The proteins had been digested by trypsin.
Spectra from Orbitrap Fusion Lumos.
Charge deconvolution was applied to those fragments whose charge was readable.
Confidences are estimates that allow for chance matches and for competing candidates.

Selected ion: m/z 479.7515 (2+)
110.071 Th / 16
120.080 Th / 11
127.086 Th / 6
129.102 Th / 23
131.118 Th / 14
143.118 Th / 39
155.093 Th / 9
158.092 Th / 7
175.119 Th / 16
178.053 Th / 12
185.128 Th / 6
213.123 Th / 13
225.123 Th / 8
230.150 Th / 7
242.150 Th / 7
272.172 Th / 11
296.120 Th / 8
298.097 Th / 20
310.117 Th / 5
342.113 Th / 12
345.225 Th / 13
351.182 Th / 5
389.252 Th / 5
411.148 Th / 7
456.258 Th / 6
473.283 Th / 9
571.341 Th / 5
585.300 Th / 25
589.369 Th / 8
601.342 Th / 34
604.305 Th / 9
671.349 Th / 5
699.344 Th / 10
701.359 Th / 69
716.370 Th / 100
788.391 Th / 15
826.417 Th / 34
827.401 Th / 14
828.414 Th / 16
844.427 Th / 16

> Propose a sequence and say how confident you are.
[Carbamidomethyl]-LSPSTSGPR - 0.90

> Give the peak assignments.
143.12 a1
158.09 y1-NH3
175.12 y1
230.15 a2
272.17 y2
351.18 y7++
604.31 y6
701.36 y7
788.39 y8